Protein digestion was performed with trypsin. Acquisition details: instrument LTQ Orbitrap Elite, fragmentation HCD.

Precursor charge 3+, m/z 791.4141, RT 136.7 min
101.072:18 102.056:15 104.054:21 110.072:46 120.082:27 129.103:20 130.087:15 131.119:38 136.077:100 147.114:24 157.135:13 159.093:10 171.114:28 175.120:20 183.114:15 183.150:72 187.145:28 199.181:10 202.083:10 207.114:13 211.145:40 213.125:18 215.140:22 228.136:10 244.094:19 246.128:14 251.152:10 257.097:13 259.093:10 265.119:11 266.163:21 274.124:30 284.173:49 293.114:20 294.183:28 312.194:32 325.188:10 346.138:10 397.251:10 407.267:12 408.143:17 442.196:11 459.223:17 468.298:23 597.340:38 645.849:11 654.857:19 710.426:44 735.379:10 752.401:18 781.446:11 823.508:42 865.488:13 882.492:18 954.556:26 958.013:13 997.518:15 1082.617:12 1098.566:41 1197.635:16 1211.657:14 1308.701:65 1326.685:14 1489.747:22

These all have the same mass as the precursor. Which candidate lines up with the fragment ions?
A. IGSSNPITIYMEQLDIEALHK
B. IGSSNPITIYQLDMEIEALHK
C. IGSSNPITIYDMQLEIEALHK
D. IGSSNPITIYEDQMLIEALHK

IGSSNPITIYEDQMLIEALHK, choice D.

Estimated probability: 99%
Interpreted peaks: 147.114 -> y1 +K, 284.173 -> y2 +H, 468.298 -> y4 +AL, 597.340 -> y5 +E, 710.426 -> y6 +I, 823.508 -> y7 +L, 954.556 -> y8 +M, 1082.617 -> y9 +Q, 1197.635 -> y10 +D, 1326.685 -> y11 +E, 1489.747 -> y12 +Y, 171.114 -> b2 +IG, 459.223 -> b5 +SSN, 129.103 -> y1-H2O, 130.087 -> y1-NH3, 266.163 -> y2-H2O, 442.196 -> b5-NH3, 752.401 -> b8-H2O, 865.488 -> b9-H2O, 183.150 -> internal PI-CO, 187.145 -> internal IT-CO, 202.083 -> internal SN, 211.145 -> internal PI, 215.140 -> internal IT, 244.094 -> internal DQ, 251.152 -> internal LH, 265.119 -> internal YE-CO, 293.114 -> internal YE, 294.183 -> internal PIT-H2O, 312.194 -> internal PIT, 325.188 -> internal NPI, 346.138 -> internal GSSN, 408.143 -> internal YED, 101.072 -> Q immonium, 102.056 -> E immonium, 104.054 -> M immonium, 110.072 -> H immonium, 136.077 -> Y immonium